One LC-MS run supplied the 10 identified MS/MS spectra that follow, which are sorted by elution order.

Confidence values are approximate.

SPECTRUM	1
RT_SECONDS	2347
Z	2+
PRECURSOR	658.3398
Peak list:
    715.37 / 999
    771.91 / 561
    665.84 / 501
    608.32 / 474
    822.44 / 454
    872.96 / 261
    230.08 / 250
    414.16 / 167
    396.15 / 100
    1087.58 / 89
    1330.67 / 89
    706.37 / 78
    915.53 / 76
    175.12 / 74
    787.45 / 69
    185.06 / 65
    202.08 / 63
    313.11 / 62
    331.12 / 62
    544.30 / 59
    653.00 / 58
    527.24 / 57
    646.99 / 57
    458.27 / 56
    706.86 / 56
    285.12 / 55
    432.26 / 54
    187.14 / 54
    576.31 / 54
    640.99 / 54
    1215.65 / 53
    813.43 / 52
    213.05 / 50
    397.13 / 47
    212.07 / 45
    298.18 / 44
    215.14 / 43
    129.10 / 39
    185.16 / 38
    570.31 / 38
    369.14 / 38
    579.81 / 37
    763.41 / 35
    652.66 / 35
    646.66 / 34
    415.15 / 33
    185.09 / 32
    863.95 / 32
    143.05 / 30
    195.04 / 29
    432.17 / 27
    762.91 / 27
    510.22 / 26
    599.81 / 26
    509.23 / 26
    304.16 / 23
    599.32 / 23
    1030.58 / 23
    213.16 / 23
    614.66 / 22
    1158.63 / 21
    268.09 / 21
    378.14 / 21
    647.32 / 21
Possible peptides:
* VLVHYGGQSAER (good, 90%)
Fragment assignments:
m/z 175.12: y1
m/z 185.16: a2
m/z 599.81: y11-H2O++
m/z 304.16: y2
m/z 213.16: b2
m/z 647.32: y6

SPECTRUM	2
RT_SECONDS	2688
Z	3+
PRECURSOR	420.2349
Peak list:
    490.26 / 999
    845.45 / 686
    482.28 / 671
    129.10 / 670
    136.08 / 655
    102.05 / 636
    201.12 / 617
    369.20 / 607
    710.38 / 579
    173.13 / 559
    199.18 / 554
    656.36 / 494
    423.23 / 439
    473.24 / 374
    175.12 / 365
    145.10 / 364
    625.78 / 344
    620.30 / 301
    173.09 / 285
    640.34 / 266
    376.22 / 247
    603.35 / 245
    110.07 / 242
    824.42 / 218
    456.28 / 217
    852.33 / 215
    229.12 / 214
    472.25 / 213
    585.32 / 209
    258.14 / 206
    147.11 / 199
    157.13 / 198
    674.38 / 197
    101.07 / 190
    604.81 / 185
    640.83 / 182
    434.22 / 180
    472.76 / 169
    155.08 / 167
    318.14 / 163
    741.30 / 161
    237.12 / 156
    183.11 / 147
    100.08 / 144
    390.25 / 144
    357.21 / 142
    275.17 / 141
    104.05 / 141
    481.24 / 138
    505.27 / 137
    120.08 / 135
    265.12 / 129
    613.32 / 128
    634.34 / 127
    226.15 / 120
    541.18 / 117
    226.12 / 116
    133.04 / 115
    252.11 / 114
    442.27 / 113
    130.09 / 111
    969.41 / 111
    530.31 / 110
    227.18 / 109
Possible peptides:
* DKLVEAINTQK (good, 90%)
Fragment assignments:
m/z 490.26: y4
m/z 129.10: y1-H2O
m/z 102.05: E immonium
m/z 656.36: b6
m/z 473.24: y4-NH3
m/z 376.22: y3
m/z 603.35: y5
m/z 456.28: b4
m/z 472.25: y4-H2O
m/z 585.32: b5
m/z 258.14: y2-NH3
m/z 147.11: y1
m/z 674.38: y6
m/z 101.07: Q immonium
m/z 237.12: y4-NH3++
m/z 357.21: b3
m/z 275.17: y2
m/z 226.12: b2-H2O
m/z 130.09: y1-NH3
Probably co-isolated: VESLC(cam)EHNPMLGHR (4+, m/z 420.45): y1 175.12, b2 229.12, y3 369.20, y4 482.28, y5 613.32, y6 710.38, y7 824.42, b8 969.41

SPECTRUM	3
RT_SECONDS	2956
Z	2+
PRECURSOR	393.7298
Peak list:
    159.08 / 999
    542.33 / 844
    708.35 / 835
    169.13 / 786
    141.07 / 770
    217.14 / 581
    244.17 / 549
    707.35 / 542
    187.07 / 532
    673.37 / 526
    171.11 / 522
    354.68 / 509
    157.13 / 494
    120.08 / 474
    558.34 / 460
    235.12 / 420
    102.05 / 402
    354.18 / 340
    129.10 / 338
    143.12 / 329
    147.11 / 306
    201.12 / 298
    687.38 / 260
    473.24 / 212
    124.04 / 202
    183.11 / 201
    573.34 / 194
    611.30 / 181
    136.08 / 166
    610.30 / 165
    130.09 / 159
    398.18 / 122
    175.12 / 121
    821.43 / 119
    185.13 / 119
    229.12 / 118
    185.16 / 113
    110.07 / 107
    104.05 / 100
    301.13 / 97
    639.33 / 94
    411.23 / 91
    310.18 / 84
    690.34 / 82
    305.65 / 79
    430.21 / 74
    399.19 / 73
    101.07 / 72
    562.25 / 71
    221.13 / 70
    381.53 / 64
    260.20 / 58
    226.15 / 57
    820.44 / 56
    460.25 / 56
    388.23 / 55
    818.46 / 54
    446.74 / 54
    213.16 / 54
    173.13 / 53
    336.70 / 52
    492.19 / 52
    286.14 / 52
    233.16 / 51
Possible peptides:
* LMGLQPK (good, 90%)
* LMGIQPK (speculative, 10%)
I/L variants: identical fragment masses.
Fragment assignments (top candidate):
m/z 542.33: y5
m/z 217.14: a2
m/z 244.17: y2
m/z 673.37: y6
m/z 129.10: y1-H2O
m/z 147.11: y1
m/z 130.09: y1-NH3
m/z 104.05: M immonium
m/z 101.07: Q immonium
m/z 226.15: y2-H2O
Probably co-isolated: GEVALPHYYK (3+, m/z 392.87): b2 187.07, b3 286.14, y2 310.18, y3 473.24, y4 610.30, y5 707.35, y6 820.44

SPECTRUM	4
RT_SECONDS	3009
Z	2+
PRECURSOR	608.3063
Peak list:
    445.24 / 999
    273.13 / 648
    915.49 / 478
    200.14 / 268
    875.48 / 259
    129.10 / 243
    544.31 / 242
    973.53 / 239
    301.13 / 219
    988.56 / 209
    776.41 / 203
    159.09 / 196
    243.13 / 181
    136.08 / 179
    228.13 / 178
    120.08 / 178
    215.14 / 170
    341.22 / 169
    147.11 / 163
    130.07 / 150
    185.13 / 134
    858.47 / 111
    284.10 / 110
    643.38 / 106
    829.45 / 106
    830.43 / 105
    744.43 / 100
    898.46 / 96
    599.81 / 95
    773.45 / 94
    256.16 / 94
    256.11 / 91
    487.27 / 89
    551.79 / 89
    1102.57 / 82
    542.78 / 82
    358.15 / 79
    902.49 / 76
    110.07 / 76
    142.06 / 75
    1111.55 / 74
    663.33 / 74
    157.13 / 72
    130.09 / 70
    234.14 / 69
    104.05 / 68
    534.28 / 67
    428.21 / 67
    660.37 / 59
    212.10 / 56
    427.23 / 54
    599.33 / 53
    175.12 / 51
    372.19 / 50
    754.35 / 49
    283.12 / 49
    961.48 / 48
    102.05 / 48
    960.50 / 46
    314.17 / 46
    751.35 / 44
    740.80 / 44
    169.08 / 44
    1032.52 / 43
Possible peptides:
* NWGNTVVPNSK (firm, 99%)
Fragment assignments:
m/z 445.24: y4
m/z 273.13: a2
m/z 915.49: y9
m/z 129.10: y1-H2O
m/z 544.31: y5
m/z 301.13: b2
m/z 159.09: W immonium
m/z 147.11: y1
m/z 858.47: y8
m/z 284.10: b2-NH3
m/z 643.38: y6
m/z 744.43: y7
m/z 898.46: y9-NH3
m/z 542.78: y10-NH3++
m/z 358.15: b3
m/z 130.09: y1-NH3
m/z 234.14: y2
m/z 428.21: y4-NH3
m/z 212.10: PN internal
m/z 427.23: y4-H2O
m/z 372.19: GNTV internal
m/z 754.35: b7-NH3
m/z 283.12: b2-H2O
Probably co-isolated: NLLVIESGKDK (2+, m/z 608.35): b2 228.13, b3 341.22, y6 663.33, y7 776.41, y8 875.48, y9 988.56

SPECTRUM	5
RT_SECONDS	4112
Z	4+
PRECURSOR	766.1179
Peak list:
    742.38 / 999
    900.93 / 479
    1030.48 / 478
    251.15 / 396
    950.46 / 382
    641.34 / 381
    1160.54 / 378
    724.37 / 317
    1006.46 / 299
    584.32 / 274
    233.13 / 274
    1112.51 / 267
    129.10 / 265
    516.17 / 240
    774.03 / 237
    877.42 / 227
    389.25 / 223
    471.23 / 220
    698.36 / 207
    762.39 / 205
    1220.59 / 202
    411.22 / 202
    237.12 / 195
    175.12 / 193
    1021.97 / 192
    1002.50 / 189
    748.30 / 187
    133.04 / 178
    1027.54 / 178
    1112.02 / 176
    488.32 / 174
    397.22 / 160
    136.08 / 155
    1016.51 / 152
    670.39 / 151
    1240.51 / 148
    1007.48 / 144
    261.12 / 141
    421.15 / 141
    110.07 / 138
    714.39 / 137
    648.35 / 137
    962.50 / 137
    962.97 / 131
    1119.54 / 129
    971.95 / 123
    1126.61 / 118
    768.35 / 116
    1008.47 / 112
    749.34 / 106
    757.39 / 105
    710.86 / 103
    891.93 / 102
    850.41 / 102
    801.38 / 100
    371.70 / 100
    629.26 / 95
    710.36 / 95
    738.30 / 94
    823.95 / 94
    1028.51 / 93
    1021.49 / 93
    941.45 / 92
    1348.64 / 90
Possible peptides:
* RQDAIGTPYC(cam)VTVDHQTLEDNC(cam)VTLR (firm, 99%)
Fragment assignments:
m/z 742.38: b7
m/z 900.93: y15++
m/z 1030.48: y17++
m/z 950.46: y16++
m/z 641.34: b6
m/z 1160.54: y19++
m/z 724.37: b7-H2O
m/z 1006.46: y8
m/z 584.32: b5
m/z 233.13: PY-CO internal
m/z 1112.51: y18++ isotope
m/z 774.03: y19+++
m/z 877.42: y7
m/z 389.25: y3
m/z 471.23: b4
m/z 762.39: y6
m/z 1220.59: y10
m/z 411.22: b8-H2O++
m/z 175.12: y1
m/z 1021.97: y17-NH3++
m/z 1002.50: b9
m/z 133.04: C(cam) immonium
m/z 1112.02: y18++
m/z 488.32: y4
m/z 136.08: Y immonium
m/z 261.12: PY internal
m/z 421.15: PYC(cam) internal
m/z 110.07: H immonium
m/z 714.39: a7
m/z 648.35: y5
m/z 1119.54: y9
m/z 971.95: b17++
m/z 891.93: y15-H2O++
m/z 850.41: y14++
m/z 371.70: b7++
m/z 1028.51: b18++
m/z 941.45: y16-H2O++
m/z 1348.64: y11

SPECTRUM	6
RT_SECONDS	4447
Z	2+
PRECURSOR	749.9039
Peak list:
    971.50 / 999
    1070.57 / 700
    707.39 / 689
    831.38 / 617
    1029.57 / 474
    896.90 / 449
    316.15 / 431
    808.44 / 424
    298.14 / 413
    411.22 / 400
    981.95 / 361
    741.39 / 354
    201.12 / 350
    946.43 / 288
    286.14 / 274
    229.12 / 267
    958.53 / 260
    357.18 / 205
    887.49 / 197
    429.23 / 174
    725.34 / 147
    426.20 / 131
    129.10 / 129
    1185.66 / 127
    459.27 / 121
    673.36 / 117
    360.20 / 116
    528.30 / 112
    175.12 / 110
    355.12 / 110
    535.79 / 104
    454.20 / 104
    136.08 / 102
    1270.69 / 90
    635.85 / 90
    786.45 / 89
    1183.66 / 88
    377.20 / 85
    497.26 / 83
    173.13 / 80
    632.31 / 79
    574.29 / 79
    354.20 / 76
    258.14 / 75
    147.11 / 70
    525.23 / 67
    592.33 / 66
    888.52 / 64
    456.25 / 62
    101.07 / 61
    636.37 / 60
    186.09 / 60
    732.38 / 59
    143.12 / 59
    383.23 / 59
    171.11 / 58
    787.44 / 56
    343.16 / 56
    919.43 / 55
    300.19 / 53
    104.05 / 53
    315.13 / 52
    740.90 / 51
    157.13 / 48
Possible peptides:
* DLSIVYTPLHGAGR (firm, 99%)
Fragment assignments:
m/z 971.50: y9
m/z 1070.57: y10
m/z 707.39: y7
m/z 316.15: b3
m/z 808.44: y8
m/z 298.14: b3-H2O
m/z 411.22: b4-H2O
m/z 741.39: precursor-NH3++
m/z 201.12: a2
m/z 229.12: b2
m/z 429.23: b4
m/z 673.36: b6-H2O
m/z 360.20: y4
m/z 528.30: b5
m/z 175.12: y1
m/z 535.79: y10++
m/z 136.08: Y immonium
m/z 1270.69: y12
m/z 635.85: y12++
m/z 1183.66: y11
m/z 497.26: y5
m/z 354.20: y7++
m/z 592.33: y11++
m/z 186.09: GAG internal
m/z 300.19: SIV internal
m/z 740.90: precursor-H2O++
Probably co-isolated: DGIAVMPDADRGAELTGSDMAR (3+, m/z 750.01): b3 286.14, b4 357.18, y3 377.20, b5 456.25

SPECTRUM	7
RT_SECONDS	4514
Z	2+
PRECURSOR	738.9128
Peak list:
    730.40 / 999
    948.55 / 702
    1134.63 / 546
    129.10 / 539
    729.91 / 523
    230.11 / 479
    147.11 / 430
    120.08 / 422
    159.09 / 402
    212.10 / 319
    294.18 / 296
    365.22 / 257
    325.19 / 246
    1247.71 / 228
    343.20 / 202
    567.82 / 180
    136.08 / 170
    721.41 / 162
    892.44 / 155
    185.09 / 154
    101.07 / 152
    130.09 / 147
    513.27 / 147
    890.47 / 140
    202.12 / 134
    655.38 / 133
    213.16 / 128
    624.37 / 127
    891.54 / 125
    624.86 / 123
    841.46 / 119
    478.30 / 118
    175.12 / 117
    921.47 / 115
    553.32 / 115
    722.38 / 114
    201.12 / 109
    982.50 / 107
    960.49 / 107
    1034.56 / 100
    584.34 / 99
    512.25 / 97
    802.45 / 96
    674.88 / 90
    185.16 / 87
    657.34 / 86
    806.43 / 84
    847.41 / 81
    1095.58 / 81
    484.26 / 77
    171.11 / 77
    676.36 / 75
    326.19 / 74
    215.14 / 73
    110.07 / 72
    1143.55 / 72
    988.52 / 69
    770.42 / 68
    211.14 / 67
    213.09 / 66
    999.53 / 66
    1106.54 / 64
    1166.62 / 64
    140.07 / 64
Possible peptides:
* QTLWGGDKIIAFK (firm, 99%)
Fragment assignments:
m/z 730.40: precursor-NH3++
m/z 948.55: y9
m/z 1134.63: y10
m/z 129.10: y1-H2O
m/z 729.91: precursor-H2O++
m/z 230.11: b2
m/z 147.11: y1
m/z 120.08: F immonium
m/z 159.09: W immonium
m/z 212.10: b2-H2O
m/z 294.18: y2
m/z 365.22: y3
m/z 325.19: b3-H2O
m/z 1247.71: y11
m/z 343.20: b3
m/z 567.82: y10++
m/z 101.07: a1
m/z 130.09: y1-NH3
m/z 202.12: a2
m/z 478.30: y4
m/z 982.50: b9-NH3
m/z 512.25: b4-NH3
m/z 674.88: y12++
m/z 1095.58: b10-NH3
m/z 215.14: TL internal
m/z 213.09: b2-NH3
m/z 999.53: b9
m/z 1166.62: b11-NH3

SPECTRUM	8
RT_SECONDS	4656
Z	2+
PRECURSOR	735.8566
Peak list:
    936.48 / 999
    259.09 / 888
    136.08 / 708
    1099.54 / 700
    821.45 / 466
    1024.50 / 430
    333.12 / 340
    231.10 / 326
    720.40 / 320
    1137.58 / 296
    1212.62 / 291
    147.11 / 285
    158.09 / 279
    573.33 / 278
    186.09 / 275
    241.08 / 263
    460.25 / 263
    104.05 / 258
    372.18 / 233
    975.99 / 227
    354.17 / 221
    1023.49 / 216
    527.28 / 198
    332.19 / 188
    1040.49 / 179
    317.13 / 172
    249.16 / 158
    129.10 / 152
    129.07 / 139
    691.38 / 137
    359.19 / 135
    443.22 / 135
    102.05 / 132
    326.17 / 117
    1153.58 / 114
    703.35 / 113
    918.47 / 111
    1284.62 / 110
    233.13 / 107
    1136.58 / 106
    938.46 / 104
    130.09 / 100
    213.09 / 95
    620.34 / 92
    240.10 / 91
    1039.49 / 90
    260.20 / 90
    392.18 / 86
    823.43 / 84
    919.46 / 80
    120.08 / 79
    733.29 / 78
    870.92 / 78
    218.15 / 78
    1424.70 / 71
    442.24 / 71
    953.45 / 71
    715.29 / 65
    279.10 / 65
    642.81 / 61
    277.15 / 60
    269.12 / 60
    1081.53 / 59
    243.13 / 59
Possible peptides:
* EELYDTFIQNAK (firm, 99%)
Fragment assignments:
m/z 936.48: y8
m/z 259.09: b2
m/z 136.08: Y immonium
m/z 1099.54: y9
m/z 821.45: y7
m/z 231.10: a2
m/z 720.40: y6
m/z 1212.62: y10
m/z 147.11: y1
m/z 573.33: y5
m/z 241.08: b2-H2O
m/z 460.25: y4
m/z 372.18: b3
m/z 354.17: b3-H2O
m/z 332.19: y3
m/z 249.16: LY-CO internal
m/z 129.10: y1-H2O
m/z 443.22: y4-NH3
m/z 102.05: a1
m/z 918.47: y8-H2O
m/z 130.09: y1-NH3
m/z 392.18: LYD internal
m/z 919.46: y8-NH3
m/z 120.08: F immonium
m/z 218.15: y2
m/z 442.24: y4-H2O
m/z 279.10: YD internal
m/z 277.15: LY internal
m/z 1081.53: y9-H2O
m/z 243.13: EL internal
Probably co-isolated: NAM(ox)LSNMAC(cam)SLIK (2+, m/z 734.85): b2 186.09, y2 260.20, b3 333.12, y5 620.34, y6 691.38, y9 1023.49, y10 1136.58

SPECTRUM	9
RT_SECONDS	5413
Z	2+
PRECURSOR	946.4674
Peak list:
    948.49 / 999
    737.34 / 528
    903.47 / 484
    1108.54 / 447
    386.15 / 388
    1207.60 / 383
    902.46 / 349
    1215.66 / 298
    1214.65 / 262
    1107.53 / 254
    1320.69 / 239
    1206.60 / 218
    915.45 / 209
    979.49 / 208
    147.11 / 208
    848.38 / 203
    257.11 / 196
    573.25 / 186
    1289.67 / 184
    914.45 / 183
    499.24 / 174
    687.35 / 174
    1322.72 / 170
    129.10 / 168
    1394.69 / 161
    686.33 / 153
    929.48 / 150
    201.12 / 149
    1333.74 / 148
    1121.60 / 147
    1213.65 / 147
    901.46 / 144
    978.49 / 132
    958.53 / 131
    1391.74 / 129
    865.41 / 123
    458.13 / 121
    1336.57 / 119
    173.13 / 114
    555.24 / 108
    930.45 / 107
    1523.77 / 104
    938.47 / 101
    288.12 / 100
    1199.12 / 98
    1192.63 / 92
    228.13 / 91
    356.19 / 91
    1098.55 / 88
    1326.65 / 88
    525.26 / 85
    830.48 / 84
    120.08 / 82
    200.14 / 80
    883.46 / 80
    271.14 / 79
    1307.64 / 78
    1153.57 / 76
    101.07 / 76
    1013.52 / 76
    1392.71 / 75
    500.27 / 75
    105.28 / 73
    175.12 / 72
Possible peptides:
* GDISEALVEIQPDGSFSK (good, 90%)
Fragment assignments:
m/z 737.34: y7
m/z 1107.53: y10
m/z 1206.60: y11
m/z 915.45: b9 isotope
m/z 147.11: y1
m/z 848.38: y8-NH3
m/z 573.25: b6
m/z 914.45: b9
m/z 687.35: y13-NH3++
m/z 129.10: y1-H2O
m/z 686.33: b7
m/z 978.49: y9
m/z 865.41: y8
m/z 555.24: b6-H2O
m/z 288.12: SEA internal
m/z 525.26: y5
m/z 120.08: F immonium
m/z 101.07: Q immonium

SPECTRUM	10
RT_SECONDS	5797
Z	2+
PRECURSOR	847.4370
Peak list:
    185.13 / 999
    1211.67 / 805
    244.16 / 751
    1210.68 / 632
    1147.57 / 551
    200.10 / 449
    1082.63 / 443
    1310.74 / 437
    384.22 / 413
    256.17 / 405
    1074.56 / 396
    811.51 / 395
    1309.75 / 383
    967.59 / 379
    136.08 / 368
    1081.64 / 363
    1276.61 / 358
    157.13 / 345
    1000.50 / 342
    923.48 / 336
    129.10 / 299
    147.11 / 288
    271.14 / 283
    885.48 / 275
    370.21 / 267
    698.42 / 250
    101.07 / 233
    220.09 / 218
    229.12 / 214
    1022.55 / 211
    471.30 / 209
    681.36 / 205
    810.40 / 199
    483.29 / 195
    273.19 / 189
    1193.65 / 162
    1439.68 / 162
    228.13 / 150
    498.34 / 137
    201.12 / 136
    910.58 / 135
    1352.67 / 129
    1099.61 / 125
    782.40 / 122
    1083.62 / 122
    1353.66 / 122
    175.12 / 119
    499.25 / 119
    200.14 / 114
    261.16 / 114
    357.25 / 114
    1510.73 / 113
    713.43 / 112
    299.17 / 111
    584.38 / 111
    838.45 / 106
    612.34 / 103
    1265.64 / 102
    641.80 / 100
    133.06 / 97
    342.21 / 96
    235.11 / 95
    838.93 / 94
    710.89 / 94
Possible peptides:
* IDISNEVLEKLGYSN (good, 90%)
Fragment assignments:
m/z 136.08: Y immonium
m/z 923.48: y8
m/z 220.09: y2
m/z 229.12: b2
m/z 1022.55: y9
m/z 681.36: y6
m/z 810.40: y7
m/z 201.12: a2
m/z 1352.67: y12
m/z 1265.64: y11
m/z 133.06: y1
m/z 838.93: precursor-NH3++
Probably co-isolated: IAAQVENGVLNINLPK (2+, m/z 846.98): y1 147.11, b2 185.13, y2 244.16, b3 256.17, y3 357.25, b4 384.22, y4 471.30, b5 483.29, y5 584.38, y6 698.42, y8 910.58, y9 967.59, y10 1081.64, y11 1210.68, y12 1309.75

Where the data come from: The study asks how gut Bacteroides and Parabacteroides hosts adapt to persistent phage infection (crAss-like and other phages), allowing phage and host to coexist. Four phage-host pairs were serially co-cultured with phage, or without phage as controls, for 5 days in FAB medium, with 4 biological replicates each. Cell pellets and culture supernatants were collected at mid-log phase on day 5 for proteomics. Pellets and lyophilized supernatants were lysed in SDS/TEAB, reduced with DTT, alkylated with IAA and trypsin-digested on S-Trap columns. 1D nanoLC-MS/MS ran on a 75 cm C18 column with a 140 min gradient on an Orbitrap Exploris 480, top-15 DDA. Cleaved with trypsin. The instrument in this experiment was Orbitrap Exploris 480; ions were fragmented by HCD.